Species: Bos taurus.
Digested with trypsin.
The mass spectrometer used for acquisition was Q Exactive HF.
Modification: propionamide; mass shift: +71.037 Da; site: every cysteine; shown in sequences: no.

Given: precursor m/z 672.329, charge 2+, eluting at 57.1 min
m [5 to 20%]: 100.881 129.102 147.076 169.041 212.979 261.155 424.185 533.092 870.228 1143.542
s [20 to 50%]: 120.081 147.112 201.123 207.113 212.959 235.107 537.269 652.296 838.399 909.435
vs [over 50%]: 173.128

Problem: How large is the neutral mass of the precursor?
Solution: Take the m/z, subtract 1.00728, multiply what remains by 2, and you get 1342.643 Da.

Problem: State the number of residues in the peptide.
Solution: 12 residues long.

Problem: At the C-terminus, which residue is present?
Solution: Lysine, symbol K.

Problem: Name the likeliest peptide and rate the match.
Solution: SLSFASVDLM(+31.99)NK [0.90]

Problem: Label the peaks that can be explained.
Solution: {"y1": 147.112, "y2": 261.155, "y3": 424.185, "y4": 537.269, "y5": 652.296, "y7": 838.399, "y8": 909.435, "y10": 1143.542, "b2": 201.123, "y1-H2O": 129.102, "a2": 173.128, "internal-SF-CO": 207.113, "internal-SF": 235.107, "immonium F": 120.081}

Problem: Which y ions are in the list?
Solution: y1, y2, y3, y4, y5, y7, y8 and y10.

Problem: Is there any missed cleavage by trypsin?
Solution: No site was missed.

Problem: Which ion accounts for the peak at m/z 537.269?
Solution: For m/z 537.269, the assignment is y4: the last 4 residues (LMNK), charge 1+.

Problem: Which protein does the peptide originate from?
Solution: Acyl-coenzyme A thioesterase 13 (ACOT13, F6QGE6), residues 195 to 206.